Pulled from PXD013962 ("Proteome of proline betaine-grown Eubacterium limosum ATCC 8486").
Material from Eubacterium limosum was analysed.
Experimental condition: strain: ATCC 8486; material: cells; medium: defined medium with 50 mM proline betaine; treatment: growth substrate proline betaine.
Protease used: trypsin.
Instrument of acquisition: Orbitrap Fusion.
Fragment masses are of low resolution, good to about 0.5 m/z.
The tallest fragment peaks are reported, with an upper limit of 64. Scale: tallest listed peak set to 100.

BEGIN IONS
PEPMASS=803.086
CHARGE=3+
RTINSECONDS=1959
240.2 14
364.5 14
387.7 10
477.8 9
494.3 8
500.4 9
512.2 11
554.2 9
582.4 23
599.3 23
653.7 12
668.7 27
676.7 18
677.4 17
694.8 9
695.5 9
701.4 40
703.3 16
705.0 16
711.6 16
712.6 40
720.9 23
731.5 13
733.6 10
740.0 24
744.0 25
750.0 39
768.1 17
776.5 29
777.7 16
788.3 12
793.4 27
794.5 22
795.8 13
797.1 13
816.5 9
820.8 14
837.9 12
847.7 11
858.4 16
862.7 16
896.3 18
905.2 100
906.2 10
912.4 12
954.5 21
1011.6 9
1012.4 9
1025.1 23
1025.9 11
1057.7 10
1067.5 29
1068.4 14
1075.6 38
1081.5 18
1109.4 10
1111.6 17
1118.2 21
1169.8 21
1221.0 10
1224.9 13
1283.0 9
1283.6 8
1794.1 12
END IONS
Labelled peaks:
- 905.2: y17^2
- 750.0: y21^3
- 1075.6: y20^2
- 740.0: y14^2
- 599.3: b5
- 1025.1: b19^2
- 954.5: y18^2
- 1169.8: y11
- 676.7: b12^2
- 1081.5: b20^2
- 705.0: b13^2
- 862.7: y8
- 837.9: b15^2
- 912.4: b8-17
- 847.7: y16^2
- 733.6: y7
- 1011.6: y19^2
- 500.4: y9^2 or b4
Interpretation: C(+57.02)PQNVDTNPVIIGHEFAGVIVK 0.99
Modified residues: carbamidomethylation on C1 | Elemental formula: C107H171N29O32S | Calculated mass: 2406.2366 Da | Intensity explained: 36% | Bond coverage: 14 of 21 | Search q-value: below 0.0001 | Residues whose order the peaks leave open: T7-N8, P9-I11, F16-V19, V21-K22